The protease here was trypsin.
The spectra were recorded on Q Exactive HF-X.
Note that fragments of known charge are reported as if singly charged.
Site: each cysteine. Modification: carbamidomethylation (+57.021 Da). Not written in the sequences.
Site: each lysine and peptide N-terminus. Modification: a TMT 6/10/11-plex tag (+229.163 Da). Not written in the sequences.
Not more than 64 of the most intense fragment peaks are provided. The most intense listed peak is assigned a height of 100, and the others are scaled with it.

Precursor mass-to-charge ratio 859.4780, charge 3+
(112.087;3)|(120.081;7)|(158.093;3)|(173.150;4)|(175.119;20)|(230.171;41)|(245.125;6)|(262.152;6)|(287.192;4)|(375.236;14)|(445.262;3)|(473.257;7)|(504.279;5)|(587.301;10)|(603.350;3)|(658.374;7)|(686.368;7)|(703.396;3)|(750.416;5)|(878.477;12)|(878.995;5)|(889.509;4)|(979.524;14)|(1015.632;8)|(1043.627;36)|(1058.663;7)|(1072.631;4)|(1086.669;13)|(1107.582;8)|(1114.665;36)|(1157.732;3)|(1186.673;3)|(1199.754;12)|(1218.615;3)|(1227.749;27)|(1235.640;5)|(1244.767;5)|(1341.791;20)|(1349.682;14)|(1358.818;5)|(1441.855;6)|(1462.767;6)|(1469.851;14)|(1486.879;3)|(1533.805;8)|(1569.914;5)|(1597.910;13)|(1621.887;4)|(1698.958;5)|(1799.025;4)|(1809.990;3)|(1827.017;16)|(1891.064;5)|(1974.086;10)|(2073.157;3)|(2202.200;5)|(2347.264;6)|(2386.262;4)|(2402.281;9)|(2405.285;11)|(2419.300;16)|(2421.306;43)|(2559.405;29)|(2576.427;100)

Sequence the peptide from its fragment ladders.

Precursor m/z 859.4780, charge 3+, neutral mass 2575.412 Da.

The y ladder begins at 19.018 (water plus a proton) and is read from the C-terminus:
y1 175.119: +156.101 = R
y2 262.152: +87.033 = S
y3 375.236: +113.084 = L/I
y4 504.279: +129.043 = E
y5 603.350: +99.071 = V
y6 750.416: +147.066 = F
y? 878.477: +128.061 = a gap, perhaps Q, or A + G
y? 979.524: +101.047 = T
y? 1107.582: +128.058 = Q
y? 1235.640: +128.058 = Q
y? 1349.682: +114.042 = N
y? 1462.767: +113.085 = L/I
y? 1533.805: +71.038 = A
y? 1891.064: +357.259 = K(+229.16)
Gap between the last y ion and the whole peptide (MH+): 685.36 = a gap of unknown composition

The b ions, taken from the N-terminus, build up from a proton (1.007):
b1 287.192: +286.185 = G with the terminal +229.16
b? 473.257: +186.065 = a gap, perhaps W, or A + D, or E + G
b? 587.301: +114.044 = N
b? 686.368: +99.067 = V
b? 1043.627: +357.259 = K(+229.16)
b? 1114.665: +71.038 = A
b? 1227.749: +113.084 = L/I
b? 1341.791: +114.042 = N
b? 1469.851: +128.060 = Q
b? 1597.910: +128.059 = Q
b? 1698.958: +101.048 = T
b? 1827.017: +128.059 = a gap, perhaps Q, or A + G
b? 1974.086: +147.069 = F
b? 2073.157: +99.071 = V
b? 2202.200: +129.043 = E
Step from the final b ion to the whole peptide (MH+ - H2O): 356.21 = a gap of unknown composition

From these steps alone: G<186.065>NVKALNQQT<128.059>FVELSR. Each L may be isoleucine.

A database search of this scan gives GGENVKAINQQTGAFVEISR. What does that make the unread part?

186.065 = GE (calculated 186.064)
128.059 = GA (calculated 128.059)
Whole peptide: calculated 2575.412 Da, measured 2575.412.

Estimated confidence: 0.99
Interpreted peaks:
y1	175.119
y2	262.152
y3	375.236
y4	504.279
y5	603.350
y6	750.416
y8	878.477
y9	979.524
y10	1107.582
y11	1235.640
y12	1349.682
y13	1462.767
y14	1533.805
y15	1891.064
b1	287.192
b3	473.257
b4	587.301
b5	686.368
b6	1043.627
b7	1114.665
b8	1227.749
b9	1341.791
b10	1469.851
b11	1597.910
b12	1698.958
b14	1827.017
b15	1974.086
b16	2073.157
b17	2202.200
y1-NH3	158.093
y2-NH3	245.125
y11-NH3	1218.615
b14-NH3	1809.990
a3	445.262
a5	658.374
a6	1015.632
a7	1086.669
a8	1199.754
a10	1441.855
a11	1569.914
a14	1799.025
p	2576.427
imm(R-NH3)	112.087
imm(F)	120.081
tag ion	230.171